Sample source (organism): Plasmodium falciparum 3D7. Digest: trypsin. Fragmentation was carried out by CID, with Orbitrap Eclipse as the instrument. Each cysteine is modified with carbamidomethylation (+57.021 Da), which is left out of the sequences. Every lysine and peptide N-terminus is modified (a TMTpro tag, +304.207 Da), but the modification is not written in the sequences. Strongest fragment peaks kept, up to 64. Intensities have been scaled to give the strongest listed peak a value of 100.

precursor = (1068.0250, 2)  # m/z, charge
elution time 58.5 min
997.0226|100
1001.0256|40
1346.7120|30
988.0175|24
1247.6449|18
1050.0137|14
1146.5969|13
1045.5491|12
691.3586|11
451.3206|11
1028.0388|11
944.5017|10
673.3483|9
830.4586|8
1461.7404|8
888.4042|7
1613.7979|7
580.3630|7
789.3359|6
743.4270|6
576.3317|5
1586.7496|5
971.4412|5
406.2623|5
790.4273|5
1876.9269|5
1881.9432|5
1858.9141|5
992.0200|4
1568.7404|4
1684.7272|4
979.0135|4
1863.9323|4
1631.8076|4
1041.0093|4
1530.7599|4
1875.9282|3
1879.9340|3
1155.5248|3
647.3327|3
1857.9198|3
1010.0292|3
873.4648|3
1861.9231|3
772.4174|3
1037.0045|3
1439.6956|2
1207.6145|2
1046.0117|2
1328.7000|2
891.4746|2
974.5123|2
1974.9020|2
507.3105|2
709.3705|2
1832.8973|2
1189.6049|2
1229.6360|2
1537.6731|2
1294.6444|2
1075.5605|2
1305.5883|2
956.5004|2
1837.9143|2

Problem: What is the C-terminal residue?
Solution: K, lysine.

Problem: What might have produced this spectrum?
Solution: TTS[Phospho]DVTTTNSYEK
Chance of being right: 98%

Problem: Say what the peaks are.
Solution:
| m/z | ion |
|---|---|
| 451.3206 | y1 +K |
| 580.3630 | y2 +E |
| 743.4270 | y3 +Y |
| 830.4586 | y4 +S |
| 944.5017 | y5 +N |
| 1045.5491 | y6 +T |
| 1146.5969 | y7 +T |
| 1247.6449 | y8 +T |
| 1346.7120 | y9 +V |
| 1461.7404 | y10 +D |
| 406.2623 | b1 +T |
| 507.3105 | b2 +T |
| 789.3359 | b4 +S[Phospho]D |
| 888.4042 | b5 +V |
| 1305.5883 | b9 |
| 1684.7272 | b12 +SYE |
| 1229.6360 | y8-H2O |
| 1328.7000 | y9-H2O |
| 1530.7599 | y11-H3PO4 |
| 1631.8076 | y12-H3PO4 |
| 576.3317 | b3-H3PO4 |
| 691.3586 | b4-H3PO4 |
| 790.4273 | b5-H3PO4 |
| 891.4746 | b6-H3PO4 |
| 971.4412 | b6-H2O |
| 1207.6145 | b9-H3PO4 |
| 1294.6444 | b10-H3PO4 |
| 1537.6731 | b11-H2O |
| 1586.7496 | b12-H3PO4 |

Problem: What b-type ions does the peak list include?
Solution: b1, b2, b4, b5, b9 and b12.

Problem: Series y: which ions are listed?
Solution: y1, y2, y3, y4, y5, y6, y7, y8, y9 and y10.

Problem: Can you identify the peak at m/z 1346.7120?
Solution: The ion y9 gives the peak at m/z 1346.7120; it corresponds to the last 9 residues (VTTTNSYEK), charge 1+.

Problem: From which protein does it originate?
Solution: Chromodomain-helicase-DNA-binding protein 1 homolog, putative (PF3D7_1023900, Q8IJG6), residues 3098 to 3110.